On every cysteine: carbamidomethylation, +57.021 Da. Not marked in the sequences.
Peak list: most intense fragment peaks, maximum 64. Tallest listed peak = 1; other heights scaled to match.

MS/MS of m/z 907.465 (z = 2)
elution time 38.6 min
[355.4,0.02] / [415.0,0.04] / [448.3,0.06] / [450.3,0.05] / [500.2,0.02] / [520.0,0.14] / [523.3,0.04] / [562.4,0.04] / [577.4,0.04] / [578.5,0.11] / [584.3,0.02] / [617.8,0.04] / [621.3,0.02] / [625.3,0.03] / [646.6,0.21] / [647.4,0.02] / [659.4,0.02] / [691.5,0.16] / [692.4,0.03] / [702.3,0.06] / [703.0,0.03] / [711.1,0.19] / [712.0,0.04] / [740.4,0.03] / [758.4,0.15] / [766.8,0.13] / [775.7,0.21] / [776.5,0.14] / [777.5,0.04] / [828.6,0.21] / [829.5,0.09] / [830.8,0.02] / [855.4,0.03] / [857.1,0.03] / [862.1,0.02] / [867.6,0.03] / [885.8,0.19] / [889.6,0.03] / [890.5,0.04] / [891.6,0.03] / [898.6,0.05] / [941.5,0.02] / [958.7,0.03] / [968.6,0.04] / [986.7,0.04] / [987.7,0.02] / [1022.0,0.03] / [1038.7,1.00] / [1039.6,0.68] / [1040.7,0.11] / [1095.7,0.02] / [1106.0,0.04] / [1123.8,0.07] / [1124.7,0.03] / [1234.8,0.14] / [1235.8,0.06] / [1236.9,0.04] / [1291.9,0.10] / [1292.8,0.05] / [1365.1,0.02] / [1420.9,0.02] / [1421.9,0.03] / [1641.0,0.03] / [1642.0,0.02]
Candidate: TYEEGPVPIHLQQFR
Reliability: 0.99
Close rivals: none
Mods: none
Monoisotopic mass: 1812.9159 Da
Matched intensity: 75%
Organism: Trypanosoma brucei
Residues the ladder does not order: P6-V7, P8-I9, Q13-R15
Marked peaks: y3 = 450.3, y4 = 578.5, y5 = 691.5, y6 = 828.6, y8 = 1038.7, y8++ = 520.0, y10 = 1234.8, y11 = 1291.9, y11++ = 646.6, y12 = 1420.9, y12++ = 711.1, y13++ = 775.7, y14++ = 857.1, b4 = 523.3, b7 = 776.5, b9 = 986.7, b10 = 1123.8, b6-H2O = 659.4, b7-H2O = 758.4, b9-H2O = 968.6, a9 = 958.7, a10 = 1095.7, p-H2O++ = 898.6, y5 isotope = 692.4, b7 isotope = 777.5, y6 isotope = 829.5, b9 isotope = 987.7, y8 isotope = 1039.6, b10 isotope = 1124.7, y10 isotope = 1235.8, y11 isotope = 1292.8

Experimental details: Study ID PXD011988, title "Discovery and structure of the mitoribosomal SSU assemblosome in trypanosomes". Origin (species): Trypanosoma brucei brucei TREU927. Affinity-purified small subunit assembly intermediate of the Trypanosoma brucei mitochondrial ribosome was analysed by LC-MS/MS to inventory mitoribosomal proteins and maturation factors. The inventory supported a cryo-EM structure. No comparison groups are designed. Sample details: strain: TREU927; material: affinity-purified mitoribosomal small subunit assembly intermediate. Digestion was done with trypsin. What were the spectra measured on? LTQ Orbitrap Elite. Fragments were measured at unit resolution, so match them within 0.5 m/z.